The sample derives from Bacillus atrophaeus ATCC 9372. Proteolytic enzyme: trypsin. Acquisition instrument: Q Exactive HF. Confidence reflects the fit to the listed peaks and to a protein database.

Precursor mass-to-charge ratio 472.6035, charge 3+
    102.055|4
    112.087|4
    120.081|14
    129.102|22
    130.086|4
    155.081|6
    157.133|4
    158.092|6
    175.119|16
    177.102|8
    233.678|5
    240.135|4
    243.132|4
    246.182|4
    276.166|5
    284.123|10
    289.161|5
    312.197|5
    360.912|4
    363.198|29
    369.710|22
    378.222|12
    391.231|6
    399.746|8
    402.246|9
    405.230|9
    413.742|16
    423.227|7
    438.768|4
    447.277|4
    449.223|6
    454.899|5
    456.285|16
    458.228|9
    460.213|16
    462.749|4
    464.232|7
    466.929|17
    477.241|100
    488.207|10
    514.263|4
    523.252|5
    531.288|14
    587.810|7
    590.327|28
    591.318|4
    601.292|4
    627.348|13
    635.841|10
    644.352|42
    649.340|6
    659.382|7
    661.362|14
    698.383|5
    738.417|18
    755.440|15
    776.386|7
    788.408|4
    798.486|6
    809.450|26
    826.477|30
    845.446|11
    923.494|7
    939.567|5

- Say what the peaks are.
  175.119 (y1 +R), 276.166 (y2 +T), 363.198 (y3 +S), 477.241 (y4 +N), 590.327 (y5 +L), 661.362 (y6 +A), 776.386 (y7 +D), 587.810 (y10++ +RIE), 644.352 (y11++ +L), 755.440 (b6), 378.222 (b6++), 826.477 (b7 +A), 413.742 (b7++), 939.567 (b8 +L), 158.092 (y1-NH3), 460.213 (y4-NH3), 635.841 (y11-NH3++), 312.197 (b5-NH3++), 738.417 (b6-NH3), 369.710 (b6-NH3++), 809.450 (b7-NH3), 405.230 (b7-NH3++), 798.486 (a7), 466.929 (prec-NH3+++), 243.132 (internal IE), 514.263 (internal RIED), 102.055 (E immonium), 112.087 (R-NH3 immonium)

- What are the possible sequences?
  KLRIEDALNSTR - 0.99